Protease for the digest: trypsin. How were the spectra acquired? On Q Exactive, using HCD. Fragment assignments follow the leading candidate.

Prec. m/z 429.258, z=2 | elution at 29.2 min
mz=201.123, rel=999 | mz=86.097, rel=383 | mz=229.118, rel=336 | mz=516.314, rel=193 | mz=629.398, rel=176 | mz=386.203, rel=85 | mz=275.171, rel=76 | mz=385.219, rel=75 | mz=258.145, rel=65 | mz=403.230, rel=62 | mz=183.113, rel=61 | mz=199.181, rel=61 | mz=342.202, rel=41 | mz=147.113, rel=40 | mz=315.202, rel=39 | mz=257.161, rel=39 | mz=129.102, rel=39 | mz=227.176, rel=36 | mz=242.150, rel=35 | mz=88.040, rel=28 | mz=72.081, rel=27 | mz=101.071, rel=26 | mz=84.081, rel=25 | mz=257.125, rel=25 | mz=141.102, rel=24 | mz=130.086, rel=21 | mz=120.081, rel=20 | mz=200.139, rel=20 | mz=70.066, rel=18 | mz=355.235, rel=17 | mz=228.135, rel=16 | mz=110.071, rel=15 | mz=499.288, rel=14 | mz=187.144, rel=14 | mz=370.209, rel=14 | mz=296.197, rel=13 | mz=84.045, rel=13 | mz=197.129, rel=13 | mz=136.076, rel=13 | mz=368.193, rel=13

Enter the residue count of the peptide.
Residues: 7.

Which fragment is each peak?
84.045 → immonium Q-NH3
84.081 → immonium K-NH3
86.097 → immonium L/I
88.040 → a(1)
101.071 → immonium Q
129.102 → y(1)-H2O
130.086 → y(1)-NH3
147.113 → y(1)
199.181 → LL-CO internal
201.123 → a(2)
227.176 → LL internal
229.118 → b(2)
242.150 → LQ internal
257.125 → QQ internal
257.161 → y(2)-H2O
258.145 → y(2)-NH3
275.171 → y(2)
315.202 → y(5)++
342.202 → b(3)
355.235 → LLQ internal
370.209 → LQQ internal
385.219 → y(3)-H2O
386.203 → y(3)-NH3
403.230 → y(3)
499.288 → y(4)-NH3
516.314 → y(4)
629.398 → y(5)

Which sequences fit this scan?
DLLLQQK (99%)

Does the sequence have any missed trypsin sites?
None.

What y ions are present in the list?
y1, y2, y3, y4 and y5.

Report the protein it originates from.
Uncharacterized protein (PSYICH_LOCUS10994, A0A9P0D3R4), residues 533 to 539.